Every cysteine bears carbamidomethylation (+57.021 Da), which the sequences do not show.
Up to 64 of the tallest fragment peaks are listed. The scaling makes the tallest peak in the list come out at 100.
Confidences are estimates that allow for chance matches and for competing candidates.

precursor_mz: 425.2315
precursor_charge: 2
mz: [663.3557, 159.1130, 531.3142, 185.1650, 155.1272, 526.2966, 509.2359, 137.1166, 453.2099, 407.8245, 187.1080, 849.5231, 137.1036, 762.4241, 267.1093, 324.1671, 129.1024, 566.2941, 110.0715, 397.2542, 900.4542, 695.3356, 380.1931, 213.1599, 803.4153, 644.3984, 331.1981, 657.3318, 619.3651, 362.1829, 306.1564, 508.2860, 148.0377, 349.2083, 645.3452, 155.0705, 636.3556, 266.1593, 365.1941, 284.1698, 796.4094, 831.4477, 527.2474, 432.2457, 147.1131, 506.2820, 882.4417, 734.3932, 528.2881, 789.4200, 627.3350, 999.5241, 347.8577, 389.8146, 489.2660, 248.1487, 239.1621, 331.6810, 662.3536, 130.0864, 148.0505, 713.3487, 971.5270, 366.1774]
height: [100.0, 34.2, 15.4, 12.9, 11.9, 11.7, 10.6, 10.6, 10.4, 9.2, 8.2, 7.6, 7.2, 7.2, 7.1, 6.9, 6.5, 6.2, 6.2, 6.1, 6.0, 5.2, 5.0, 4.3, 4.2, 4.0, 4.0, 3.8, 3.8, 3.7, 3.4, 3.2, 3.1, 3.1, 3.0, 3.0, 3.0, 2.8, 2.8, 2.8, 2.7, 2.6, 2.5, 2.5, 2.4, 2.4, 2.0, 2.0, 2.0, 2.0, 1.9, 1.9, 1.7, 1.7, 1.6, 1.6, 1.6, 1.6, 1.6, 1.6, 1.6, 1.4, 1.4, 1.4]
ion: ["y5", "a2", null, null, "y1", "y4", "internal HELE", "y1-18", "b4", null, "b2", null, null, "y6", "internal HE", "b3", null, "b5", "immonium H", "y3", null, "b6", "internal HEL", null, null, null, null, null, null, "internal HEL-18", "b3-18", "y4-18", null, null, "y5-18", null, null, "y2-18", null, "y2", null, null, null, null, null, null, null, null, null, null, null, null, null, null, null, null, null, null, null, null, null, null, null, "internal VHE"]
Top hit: SVHELEK[+8.0142] 99%
Mods: a heavy SILAC label on K7
Monoisotopic mass: 848.4483 Da
Precursor error: +0.1 ppm
Intensity explained: 64%
Backbone bonds with an ion: 6 of 6
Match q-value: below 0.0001
Protein's organism: Homo sapiens
Order not shown by the fragments: none

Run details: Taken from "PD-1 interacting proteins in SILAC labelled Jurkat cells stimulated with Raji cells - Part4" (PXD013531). The sample analysed here came from Homo sapiens. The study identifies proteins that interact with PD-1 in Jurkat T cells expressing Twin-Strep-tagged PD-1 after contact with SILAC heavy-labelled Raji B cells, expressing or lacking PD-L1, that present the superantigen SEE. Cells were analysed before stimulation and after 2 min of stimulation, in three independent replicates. The proteins were cleaved with trypsin. What were the spectra measured on? Orbitrap Fusion Lumos. Fragment m/z values are singly charged equivalents where a charge could be assigned, and as recorded otherwise.